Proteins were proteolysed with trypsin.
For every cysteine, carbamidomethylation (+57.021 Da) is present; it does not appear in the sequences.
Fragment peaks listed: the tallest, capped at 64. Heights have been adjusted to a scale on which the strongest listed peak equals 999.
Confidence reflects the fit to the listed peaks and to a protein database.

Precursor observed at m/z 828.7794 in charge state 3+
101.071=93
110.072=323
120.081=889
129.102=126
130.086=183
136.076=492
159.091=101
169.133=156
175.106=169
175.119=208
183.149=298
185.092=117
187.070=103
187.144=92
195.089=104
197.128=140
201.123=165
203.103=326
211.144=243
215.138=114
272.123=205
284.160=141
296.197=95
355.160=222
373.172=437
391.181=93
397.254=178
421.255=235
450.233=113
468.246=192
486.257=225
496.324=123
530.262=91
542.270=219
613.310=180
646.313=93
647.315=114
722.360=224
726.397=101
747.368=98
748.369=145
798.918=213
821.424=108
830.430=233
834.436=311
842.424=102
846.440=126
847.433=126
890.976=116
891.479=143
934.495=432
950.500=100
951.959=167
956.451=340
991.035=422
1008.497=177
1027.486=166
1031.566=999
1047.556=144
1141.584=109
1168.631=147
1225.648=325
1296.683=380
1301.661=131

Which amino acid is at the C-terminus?
Arginine (R)

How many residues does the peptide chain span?
It has 23 residues.

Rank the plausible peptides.
TTSTIISIASNVAGHPLVWDFVR (confidence 99%)

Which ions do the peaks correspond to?
- imm(H), 110.07
- imm(F), 120.08
- imm(W), 159.09
- a2, 175.11
- y1, 175.12
- int. PL-CO, 183.15
- b2-H2O, 185.09
- int. TI-CO, 187.14
- int. GH, 195.09
- int. TI-H2O, 197.13
- int. IS, 201.12
- b2, 203.10
- int. PL, 211.14
- int. TI, 215.14
- b3-H2O, 272.12
- b4-H2O, 373.17
- b4, 391.18
- y3, 421.26
- b5-H2O, 486.26
- y5, 722.36
- y14++, 798.92
- y6, 821.42
- y15++, 834.44
- y16++, 890.98
- y16++ isotope, 891.48
- y17++, 934.50
- y18++, 991.04
- y8, 1031.57
- y9, 1168.63
- y10, 1225.65
- y11, 1296.68

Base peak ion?
The ion observed at m/z 1031.566 is y8. It represents the last 8 residues (PLVWDFVR), charge 1+.

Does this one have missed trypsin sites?
It has none.